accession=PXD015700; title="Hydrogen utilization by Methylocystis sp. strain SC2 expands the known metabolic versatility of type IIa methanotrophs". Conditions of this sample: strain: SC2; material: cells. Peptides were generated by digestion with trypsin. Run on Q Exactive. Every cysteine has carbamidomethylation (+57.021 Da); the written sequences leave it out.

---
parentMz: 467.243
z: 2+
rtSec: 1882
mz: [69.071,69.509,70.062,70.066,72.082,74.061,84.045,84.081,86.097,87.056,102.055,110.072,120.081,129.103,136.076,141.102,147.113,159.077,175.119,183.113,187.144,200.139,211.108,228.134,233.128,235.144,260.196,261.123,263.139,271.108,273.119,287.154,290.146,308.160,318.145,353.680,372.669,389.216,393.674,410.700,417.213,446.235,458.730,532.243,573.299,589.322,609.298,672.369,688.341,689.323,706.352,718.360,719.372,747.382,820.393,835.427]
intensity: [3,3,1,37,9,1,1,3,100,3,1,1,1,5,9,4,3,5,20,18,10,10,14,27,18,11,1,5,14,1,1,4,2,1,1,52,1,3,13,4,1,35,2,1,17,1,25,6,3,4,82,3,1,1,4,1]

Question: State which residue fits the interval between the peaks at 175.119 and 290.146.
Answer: A difference of 115.027 is observed; it matches aspartate (D), residue mass 115.027.

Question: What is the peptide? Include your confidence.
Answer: INPYGVDR (0.99)

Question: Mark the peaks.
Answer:
mz,ion
70.066,Imm-P
72.082,Imm-V
86.097,Imm-L/I
87.056,Imm-N
136.076,Imm-Y
175.119,y1+
200.139,a2+
211.108,b2-NH3+
228.134,b2+
233.128,int. PY-CO
261.123,int. PY
273.119,y2-NH3+
290.146,y2+
308.160,b3-NH3+
318.145,int. PYG
353.680,y6++
389.216,y3+
410.700,y7++
417.213,int. PYGV
446.235,y4+
458.730,precursor-NH3++
532.243,int. PYGVD
609.298,y5+
688.341,y6-H2O+
689.323,y6-NH3+
706.352,y6+
820.393,y7+

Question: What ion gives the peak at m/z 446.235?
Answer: It is y4+ at m/z 446.235: the last 4 residues (GVDR), charge 1+.